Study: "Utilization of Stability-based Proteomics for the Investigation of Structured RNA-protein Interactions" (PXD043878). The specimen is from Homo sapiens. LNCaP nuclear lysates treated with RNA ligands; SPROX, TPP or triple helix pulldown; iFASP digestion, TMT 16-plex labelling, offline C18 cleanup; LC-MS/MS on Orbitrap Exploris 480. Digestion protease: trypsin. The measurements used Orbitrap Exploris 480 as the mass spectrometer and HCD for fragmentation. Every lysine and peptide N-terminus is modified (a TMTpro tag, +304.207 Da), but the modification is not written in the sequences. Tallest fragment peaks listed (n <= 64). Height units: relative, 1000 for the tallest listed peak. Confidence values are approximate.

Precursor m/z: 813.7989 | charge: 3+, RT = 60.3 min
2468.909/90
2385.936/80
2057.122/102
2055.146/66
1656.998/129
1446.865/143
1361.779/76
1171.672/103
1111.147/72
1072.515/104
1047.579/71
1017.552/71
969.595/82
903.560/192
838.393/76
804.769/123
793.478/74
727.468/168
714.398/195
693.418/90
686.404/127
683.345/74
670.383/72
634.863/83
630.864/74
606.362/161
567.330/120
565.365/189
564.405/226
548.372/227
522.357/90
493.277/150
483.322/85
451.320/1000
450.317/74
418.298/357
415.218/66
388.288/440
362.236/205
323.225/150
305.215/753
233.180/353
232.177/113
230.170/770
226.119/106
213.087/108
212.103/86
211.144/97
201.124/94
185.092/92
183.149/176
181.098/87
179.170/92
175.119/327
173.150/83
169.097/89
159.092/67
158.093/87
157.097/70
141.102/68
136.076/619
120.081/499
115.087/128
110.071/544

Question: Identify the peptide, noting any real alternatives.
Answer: GMLKDN(deam)AMLEYLK
Estimated confidence: 98%

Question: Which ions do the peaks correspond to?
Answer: y(1) +K at 451.320 | y(2) +L at 564.405 | y(3) +Y at 727.468 | y(5) +LE at 969.595 | y(7) +AM at 1171.672 | b(1) +G at 362.236 | b(2) +M at 493.277 | b(3) +L at 606.362 | b(6)²⁺ +KDN(deam) at 634.863 | b(7)²⁺ +A at 670.383 | immonium Y at 136.076 | whole tag at 305.215

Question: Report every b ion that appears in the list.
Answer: b1, b2, b3, b6 and b7.